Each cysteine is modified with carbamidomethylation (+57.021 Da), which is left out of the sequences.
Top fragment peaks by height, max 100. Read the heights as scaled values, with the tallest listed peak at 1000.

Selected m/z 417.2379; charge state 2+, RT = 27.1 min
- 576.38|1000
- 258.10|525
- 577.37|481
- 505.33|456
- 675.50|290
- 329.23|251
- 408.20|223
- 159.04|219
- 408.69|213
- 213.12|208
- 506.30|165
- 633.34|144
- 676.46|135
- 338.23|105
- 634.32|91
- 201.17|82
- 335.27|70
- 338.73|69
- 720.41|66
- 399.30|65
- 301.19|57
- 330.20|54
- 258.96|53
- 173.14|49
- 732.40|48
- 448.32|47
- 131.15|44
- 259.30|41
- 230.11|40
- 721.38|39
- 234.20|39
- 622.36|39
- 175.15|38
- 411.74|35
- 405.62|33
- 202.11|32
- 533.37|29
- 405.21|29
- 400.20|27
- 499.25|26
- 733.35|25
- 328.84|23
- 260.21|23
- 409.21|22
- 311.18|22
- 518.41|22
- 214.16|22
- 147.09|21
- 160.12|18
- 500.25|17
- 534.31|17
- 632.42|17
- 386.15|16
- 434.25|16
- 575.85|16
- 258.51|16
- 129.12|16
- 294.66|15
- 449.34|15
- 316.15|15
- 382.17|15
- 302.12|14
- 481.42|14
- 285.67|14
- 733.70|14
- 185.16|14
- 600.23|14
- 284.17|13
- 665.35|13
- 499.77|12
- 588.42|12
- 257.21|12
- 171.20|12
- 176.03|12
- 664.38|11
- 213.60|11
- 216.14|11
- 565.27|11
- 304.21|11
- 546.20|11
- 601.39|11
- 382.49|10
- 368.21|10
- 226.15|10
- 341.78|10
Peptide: TGVAGLTSK (confidence 0.99)
Modifications: none
Chemical formula: C35H64N10O13
Precursor error: -5.0 ppm
Share of listed intensity explained: 67%
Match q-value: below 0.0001
Source protein: EF-hand domain-containing protein (AB1Y20_013672, A0AB34IHZ3)
Organism: Prymnesium parvum
Matched peaks: [(131.15, "a2"), (147.09, "y1"), (159.04, "b2"), (230.11, "a3"), (234.20, "y2"), (258.10, "b3"), (311.18, "b4-18"), (329.23, "b4"), (335.27, "y3"), (338.23, "y7^2"), (408.20, "prec-18^2"), (448.32, "y4"), (449.34, "y4 13C"), (499.25, "b6"), (505.33, "y5"), (506.30, "y5 13C"), (576.38, "y6"), (577.37, "y6 13C"), (675.50, "y7"), (676.46, "y7 13C"), (732.40, "y8"), (733.35, "y8 13C")]

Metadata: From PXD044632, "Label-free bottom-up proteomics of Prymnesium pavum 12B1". The sample under study is from Prymnesium parvum. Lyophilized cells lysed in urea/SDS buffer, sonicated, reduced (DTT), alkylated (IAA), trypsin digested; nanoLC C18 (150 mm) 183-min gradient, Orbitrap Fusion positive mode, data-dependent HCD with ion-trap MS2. Experimental condition: strain: 12B1; material: lyophilized cell pellet; extract: tryptic peptides (urea/SDS lysate). Enzyme used for proteolysis: trypsin. Instrument: Orbitrap Fusion; fragmentation: CID. Fragments were measured at unit resolution, so match them within 0.5 m/z.